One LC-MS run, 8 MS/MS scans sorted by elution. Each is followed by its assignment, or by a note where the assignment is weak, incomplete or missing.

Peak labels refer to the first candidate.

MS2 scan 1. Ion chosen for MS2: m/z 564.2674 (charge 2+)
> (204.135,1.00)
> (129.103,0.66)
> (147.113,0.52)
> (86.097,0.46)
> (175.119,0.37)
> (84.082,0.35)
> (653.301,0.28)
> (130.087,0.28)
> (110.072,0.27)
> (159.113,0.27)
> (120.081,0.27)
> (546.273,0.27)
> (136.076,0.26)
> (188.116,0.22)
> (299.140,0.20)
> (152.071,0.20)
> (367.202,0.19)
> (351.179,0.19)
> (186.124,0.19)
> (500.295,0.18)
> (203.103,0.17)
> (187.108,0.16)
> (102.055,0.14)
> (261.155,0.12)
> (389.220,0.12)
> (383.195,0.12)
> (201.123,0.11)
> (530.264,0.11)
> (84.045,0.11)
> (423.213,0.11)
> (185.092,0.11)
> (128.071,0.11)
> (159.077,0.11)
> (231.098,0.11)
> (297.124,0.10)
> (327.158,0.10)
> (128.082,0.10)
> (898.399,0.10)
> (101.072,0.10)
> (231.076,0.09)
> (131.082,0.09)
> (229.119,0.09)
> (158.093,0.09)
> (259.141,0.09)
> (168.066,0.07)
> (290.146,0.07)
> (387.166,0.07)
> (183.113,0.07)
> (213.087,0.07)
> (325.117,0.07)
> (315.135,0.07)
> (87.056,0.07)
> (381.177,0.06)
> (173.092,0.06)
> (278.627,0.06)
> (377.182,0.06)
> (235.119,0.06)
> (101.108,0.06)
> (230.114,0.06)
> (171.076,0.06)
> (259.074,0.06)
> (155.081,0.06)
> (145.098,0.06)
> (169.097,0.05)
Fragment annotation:
imm L/I: 86.10
y1: 175.12
y5: 653.30
imm H: 110.07
imm E: 102.06
a2: 201.12
imm E-H2O: 84.05
y5++: 327.16
y8: 898.40
b2: 229.12
y1-NH3: 158.09
y2: 290.15
Peptide call: LDGSTPHEDR isolated at M+1 (unlikely, 30%)

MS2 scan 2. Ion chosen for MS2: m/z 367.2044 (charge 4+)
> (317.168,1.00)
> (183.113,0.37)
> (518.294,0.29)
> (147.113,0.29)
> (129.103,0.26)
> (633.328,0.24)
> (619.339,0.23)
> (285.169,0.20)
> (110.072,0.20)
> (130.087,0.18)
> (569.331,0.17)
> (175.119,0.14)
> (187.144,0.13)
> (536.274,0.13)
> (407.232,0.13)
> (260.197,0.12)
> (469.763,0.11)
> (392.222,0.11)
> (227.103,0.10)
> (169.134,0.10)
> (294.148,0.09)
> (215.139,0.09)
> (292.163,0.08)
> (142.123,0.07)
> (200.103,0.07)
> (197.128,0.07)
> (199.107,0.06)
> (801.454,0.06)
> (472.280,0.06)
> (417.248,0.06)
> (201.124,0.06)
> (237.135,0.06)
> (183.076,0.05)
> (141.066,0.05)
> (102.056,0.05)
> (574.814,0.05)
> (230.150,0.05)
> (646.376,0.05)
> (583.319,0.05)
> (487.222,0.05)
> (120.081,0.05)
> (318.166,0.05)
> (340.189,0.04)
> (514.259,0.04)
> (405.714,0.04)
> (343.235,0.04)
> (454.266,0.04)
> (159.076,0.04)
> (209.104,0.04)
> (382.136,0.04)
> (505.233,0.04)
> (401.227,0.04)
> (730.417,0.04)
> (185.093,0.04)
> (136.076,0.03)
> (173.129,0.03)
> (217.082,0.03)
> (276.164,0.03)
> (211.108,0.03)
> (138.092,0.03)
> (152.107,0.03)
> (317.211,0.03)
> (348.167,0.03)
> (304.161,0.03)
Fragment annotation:
y1: 147.11
y1-H2O: 129.10
imm H: 110.07
y1-NH3: 130.09
y8++: 469.76
y7-H2O++: 392.22
y10++++: 292.16
y7: 801.45
a2: 201.12
a1: 102.06
y10-NH3++: 574.81
y10++: 583.32
y7++: 401.23
y6: 730.42
b2-H2O: 211.11
Peptide call: EVAQVHAENAIRK isolated at M+1 (possible, 55%)

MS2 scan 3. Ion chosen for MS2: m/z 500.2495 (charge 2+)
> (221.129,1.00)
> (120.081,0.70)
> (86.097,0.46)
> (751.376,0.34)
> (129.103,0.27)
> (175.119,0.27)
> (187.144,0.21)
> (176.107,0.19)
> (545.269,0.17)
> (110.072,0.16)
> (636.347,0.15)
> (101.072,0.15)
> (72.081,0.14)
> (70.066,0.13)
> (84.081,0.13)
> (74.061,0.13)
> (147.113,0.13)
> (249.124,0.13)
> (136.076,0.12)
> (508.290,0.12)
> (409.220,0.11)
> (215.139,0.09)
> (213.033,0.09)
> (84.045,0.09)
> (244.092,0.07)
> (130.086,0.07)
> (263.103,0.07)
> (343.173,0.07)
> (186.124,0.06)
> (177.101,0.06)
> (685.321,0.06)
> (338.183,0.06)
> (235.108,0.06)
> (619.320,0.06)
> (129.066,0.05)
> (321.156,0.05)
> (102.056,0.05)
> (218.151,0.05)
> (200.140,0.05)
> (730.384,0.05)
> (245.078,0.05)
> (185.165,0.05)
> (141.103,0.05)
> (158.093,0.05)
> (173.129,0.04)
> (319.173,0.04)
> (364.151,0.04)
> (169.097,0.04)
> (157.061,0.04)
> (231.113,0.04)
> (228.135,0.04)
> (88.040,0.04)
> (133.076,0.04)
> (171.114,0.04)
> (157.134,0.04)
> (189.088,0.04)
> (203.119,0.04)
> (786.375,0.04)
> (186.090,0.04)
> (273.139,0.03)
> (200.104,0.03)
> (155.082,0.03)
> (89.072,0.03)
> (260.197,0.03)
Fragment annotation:
a2: 221.13
imm F: 120.08
y6: 751.38
y1: 175.12
y5: 636.35
imm Q: 101.07
imm V: 72.08
a1: 74.06
b2: 249.12
imm Y: 136.08
y4: 508.29
y3: 409.22
imm Q-NH3: 84.05
int. DQ: 244.09
int. FD: 263.10
y2: 338.18
int. AY: 235.11
y5-NH3: 619.32
y2-NH3: 321.16
int. QV-CO: 200.14
y1-NH3: 158.09
b3: 364.15
b2-H2O: 231.11
int. QV: 228.14
imm D: 88.04
int. VA: 171.11
Peptide call: TFDQVAYR (confident, 99%)
Molecular formula: C45H66N12O14
Calculated monoisotopic mass: 998.4821 Da
Explained intensity: 56%
Cleavages seen: 6 of 7
From protein: Vitellogenin-6 (vit-6, P18948)
Position in protein: 1351-1358

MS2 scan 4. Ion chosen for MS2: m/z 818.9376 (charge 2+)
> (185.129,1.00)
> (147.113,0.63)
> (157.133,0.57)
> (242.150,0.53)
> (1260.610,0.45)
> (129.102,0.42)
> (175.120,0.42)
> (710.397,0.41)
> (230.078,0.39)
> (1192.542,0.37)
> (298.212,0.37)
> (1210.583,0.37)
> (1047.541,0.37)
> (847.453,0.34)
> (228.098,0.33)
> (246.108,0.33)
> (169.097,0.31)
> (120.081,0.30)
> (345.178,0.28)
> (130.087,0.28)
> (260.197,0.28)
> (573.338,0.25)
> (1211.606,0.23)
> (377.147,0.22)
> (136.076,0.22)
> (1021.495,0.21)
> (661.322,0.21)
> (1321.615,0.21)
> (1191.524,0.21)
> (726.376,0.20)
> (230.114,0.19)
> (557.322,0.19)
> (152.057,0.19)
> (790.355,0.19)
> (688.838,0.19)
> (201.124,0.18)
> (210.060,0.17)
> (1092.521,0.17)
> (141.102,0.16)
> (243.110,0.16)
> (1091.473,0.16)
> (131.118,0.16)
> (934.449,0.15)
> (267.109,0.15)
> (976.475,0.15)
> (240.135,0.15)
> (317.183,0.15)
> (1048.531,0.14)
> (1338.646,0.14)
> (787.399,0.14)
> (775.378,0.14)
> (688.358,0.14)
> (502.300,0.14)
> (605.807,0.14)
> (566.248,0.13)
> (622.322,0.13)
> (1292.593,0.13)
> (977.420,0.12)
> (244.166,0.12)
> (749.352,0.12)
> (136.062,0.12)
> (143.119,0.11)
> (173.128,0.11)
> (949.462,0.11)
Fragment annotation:
b2: 185.13
y1: 147.11
a2: 157.13
int. IQ: 242.15
y1-H2O: 129.10
y6: 710.40
b3: 298.21
y10: 1210.58
y9: 1047.54
y7: 847.45
y1-NH3: 130.09
y2: 260.20
y5: 573.34
imm Y: 136.08
y11-NH3++: 661.32
y11-NH3: 1321.62
y12++: 726.38
b12++: 688.84
int. NQ: 243.11
int. EH: 267.11
y11: 1338.65
y4: 502.30
y10++: 605.81
Peptide call: ALIQYAEHHANQLK isolated at M+1 (confident, 99%)
Molecular formula: C73H114N22O21
Calculated monoisotopic mass: 1634.8529 Da
Explained intensity: 48%
Cleavages seen: 10 of 13
From protein: Pinin/SDK/MemA protein domain-containing protein (pnn-1, Q95ZQ5)
Position in protein: 232-245

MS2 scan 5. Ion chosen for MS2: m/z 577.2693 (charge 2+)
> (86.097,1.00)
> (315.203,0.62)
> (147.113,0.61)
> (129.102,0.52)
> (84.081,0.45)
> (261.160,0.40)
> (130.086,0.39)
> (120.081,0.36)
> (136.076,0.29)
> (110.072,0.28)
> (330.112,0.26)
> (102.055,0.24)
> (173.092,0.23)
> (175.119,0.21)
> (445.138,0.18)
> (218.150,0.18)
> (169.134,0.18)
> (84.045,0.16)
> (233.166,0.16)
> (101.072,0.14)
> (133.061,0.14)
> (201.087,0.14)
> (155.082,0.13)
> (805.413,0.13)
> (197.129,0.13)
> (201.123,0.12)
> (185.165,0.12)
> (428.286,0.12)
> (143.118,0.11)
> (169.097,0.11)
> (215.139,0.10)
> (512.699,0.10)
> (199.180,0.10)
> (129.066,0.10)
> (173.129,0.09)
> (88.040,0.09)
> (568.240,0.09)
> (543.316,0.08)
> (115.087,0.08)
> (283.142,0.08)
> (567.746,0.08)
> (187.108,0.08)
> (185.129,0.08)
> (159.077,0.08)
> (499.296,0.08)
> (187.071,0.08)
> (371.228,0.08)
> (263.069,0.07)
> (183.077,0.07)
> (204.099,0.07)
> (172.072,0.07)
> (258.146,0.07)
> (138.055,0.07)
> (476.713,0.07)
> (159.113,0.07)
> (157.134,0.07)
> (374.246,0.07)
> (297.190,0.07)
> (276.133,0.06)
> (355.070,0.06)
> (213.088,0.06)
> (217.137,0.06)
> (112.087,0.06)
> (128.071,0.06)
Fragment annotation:
imm L/I: 86.10
y3: 315.20
y1: 147.11
y1-H2O: 129.10
imm K-NH3: 84.08
y1-NH3: 130.09
imm F: 120.08
b3-H2O: 330.11
a1: 102.06
a2: 173.09
b4-H2O: 445.14
y2: 218.15
imm E-H2O: 84.05
b2: 201.09
y7: 805.41
y2-NH3: 201.12
y4: 428.29
int. PA: 169.10
imm D: 88.04
y5: 543.32
int. M(ox)D: 263.07
b2-H2O: 183.08
y3-H2O: 297.19
Peptide call: EAM(ox)DFDLPAK isolated at M+1 (confident, 99%)
Molecular formula: C50H77N11O18S
Calculated monoisotopic mass: 1151.5169 Da
Explained intensity: 58%
Cleavages seen: 7 of 9
From protein: Small, acid-soluble spore protein gamma-type (CELE_F54B8.4, H9G342)
Position in protein: 51-60

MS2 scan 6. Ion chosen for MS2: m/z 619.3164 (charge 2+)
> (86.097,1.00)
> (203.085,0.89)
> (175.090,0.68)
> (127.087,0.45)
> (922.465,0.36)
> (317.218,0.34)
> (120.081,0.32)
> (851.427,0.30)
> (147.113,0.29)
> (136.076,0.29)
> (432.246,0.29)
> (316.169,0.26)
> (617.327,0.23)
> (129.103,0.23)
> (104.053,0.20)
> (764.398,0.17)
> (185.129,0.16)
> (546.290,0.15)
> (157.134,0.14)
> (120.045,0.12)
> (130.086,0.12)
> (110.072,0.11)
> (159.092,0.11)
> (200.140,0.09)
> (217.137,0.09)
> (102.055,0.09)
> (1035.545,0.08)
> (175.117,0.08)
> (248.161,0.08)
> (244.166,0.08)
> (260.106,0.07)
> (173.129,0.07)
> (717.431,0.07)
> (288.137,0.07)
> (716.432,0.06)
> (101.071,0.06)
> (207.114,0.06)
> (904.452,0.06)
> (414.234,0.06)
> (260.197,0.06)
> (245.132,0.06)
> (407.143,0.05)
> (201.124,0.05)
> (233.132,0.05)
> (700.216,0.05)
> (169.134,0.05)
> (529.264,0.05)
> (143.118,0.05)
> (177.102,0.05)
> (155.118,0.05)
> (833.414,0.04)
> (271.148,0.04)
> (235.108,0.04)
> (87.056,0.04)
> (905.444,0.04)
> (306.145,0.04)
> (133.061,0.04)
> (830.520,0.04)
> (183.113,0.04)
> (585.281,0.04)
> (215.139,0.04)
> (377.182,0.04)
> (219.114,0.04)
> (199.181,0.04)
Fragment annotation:
imm L/I: 86.10
b2: 203.09
a2: 175.09
y9: 922.47
y3: 317.22
imm F: 120.08
y8: 851.43
y1: 147.11
y4: 432.25
b3: 316.17
y6: 617.33
y1-H2O: 129.10
imm M: 104.05
y7: 764.40
int. IA: 185.13
y5: 546.29
int. IA-CO: 157.13
y1-NH3: 130.09
int. MI-CO: 217.14
y10: 1035.55
int. ASF-H2O: 288.14
int. SF-CO: 207.11
y9-H2O: 904.45
y4-H2O: 414.23
y2: 260.20
int. MI: 245.13
y5-NH3: 529.26
y8-H2O: 833.41
int. SF: 235.11
imm N: 87.06
y9-NH3: 905.44
int. ASF: 306.15
int. ASFA: 377.18
int. FA: 219.11
Peptide call: AMIASFANN(deam)GLK (confident, 98%)
Molecular formula: C54H88N14O17S
Calculated monoisotopic mass: 1236.6173 Da
Explained intensity: 74%
Cleavages seen: 10 of 11
From protein: Innexin-3 (inx-3, Q19746)
Position in protein: 330-341

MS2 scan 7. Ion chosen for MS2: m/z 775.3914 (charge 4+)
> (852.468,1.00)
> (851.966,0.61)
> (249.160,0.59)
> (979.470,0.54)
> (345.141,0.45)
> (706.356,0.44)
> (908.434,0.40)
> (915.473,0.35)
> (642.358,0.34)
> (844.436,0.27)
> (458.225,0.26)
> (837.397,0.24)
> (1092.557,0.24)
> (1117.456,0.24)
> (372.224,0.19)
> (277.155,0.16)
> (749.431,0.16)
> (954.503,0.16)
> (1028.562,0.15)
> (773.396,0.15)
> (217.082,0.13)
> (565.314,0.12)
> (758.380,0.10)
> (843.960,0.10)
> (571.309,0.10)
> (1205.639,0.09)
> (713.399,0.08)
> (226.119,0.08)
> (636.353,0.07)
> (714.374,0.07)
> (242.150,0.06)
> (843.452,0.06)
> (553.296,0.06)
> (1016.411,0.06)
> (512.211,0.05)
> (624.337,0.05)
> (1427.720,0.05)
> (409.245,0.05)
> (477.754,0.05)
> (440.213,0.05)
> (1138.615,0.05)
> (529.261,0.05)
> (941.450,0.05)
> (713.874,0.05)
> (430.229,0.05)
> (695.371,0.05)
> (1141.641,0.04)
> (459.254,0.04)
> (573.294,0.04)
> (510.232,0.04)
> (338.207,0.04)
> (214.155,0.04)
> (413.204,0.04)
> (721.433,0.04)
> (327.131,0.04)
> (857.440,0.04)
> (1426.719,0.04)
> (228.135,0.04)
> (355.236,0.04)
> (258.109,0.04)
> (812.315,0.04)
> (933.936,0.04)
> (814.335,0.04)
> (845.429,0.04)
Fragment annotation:
y16++ 13C: 852.47
y16++: 851.97
a2: 249.16
b18++: 979.47
y3: 372.22
b2: 277.16
y9: 954.50
y7: 758.38
y16-NH3++ 13C: 843.96
y16-NH3++: 843.45
y9++: 477.75
y11: 1138.62
y4: 459.25
y5: 573.29
b9++: 510.23
y8: 857.44
Peptide call: YLTGFGNEHATSDPRVPDALPVGQNSPQK isolated at M+3 (probable, 90%)
Molecular formula: C135H207N39O45
Calculated monoisotopic mass: 3094.5108 Da
Explained intensity: 40%
Cleavages seen: 10 of 28
From protein: Homogentisate 1,2-dioxygenase (hgo-1, Q9Y041)
Position in protein: 9-37

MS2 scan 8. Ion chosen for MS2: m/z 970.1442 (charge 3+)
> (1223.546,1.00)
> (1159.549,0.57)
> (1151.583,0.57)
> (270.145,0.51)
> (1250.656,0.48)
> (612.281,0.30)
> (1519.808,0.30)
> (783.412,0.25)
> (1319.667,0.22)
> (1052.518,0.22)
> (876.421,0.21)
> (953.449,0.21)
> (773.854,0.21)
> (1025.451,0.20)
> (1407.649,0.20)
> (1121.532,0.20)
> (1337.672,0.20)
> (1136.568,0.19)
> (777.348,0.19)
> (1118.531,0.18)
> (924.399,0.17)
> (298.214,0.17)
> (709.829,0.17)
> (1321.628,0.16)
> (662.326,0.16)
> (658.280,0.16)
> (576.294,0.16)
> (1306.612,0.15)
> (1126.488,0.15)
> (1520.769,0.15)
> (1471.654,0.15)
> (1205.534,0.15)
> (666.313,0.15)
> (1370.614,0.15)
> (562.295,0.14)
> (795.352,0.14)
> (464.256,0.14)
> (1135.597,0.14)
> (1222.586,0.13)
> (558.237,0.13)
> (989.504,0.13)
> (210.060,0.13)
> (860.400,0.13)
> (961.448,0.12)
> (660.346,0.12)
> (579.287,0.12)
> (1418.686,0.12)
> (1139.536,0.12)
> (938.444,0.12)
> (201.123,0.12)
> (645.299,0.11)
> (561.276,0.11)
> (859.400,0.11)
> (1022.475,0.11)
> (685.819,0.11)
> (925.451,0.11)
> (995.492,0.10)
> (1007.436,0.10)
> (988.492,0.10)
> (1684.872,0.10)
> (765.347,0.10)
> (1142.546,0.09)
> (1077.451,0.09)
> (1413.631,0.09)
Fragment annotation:
y11: 1223.55
y11-CH4SO: 1159.55
b11: 1151.58
b12: 1250.66
y11++: 612.28
b15-H2O: 1519.81
b7: 783.41
b13-H2O: 1319.67
b10: 1052.52
y9: 1025.45
b13: 1337.67
y7-H2O: 777.35
y8: 924.40
b3: 298.21
b11++: 576.29
y12-CH4SO: 1306.61
y10: 1126.49
b15-NH3: 1520.77
y13: 1471.65
y11-H2O: 1205.53
y6: 666.31
y12: 1370.61
y7: 795.35
y4: 464.26
b23++: 1222.59
int. PTTEE: 558.24
y8-CH4SO: 860.40
y9-CH4SO: 961.45
b13-H2O++: 660.35
y5: 579.29
int. VT: 201.12
y5-H2O: 561.28
y12++: 685.82
b9: 995.49
y9-H2O: 1007.44
b16: 1684.87
Peptide call: VVVYANHPDGVVSVTFPTTEESDM(ox)AVK isolated at M+1 (confident, 99%)
Molecular formula: C128H199N31O44S
Calculated monoisotopic mass: 2906.4008 Da
Explained intensity: 64%
Cleavages seen: 17 of 26
From protein: 17S U2 SnRNP complex component HTATSF1 (cus-2, Q9BL57)
Position in protein: 351-377

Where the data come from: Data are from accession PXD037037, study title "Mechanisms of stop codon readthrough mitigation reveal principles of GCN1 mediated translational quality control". Species in the dataset: Caenorhabditis elegans and Homo sapiens. The peptides result from digestion with trypsin. The spectra come from Q Exactive HF, and fragmentation was by HCD.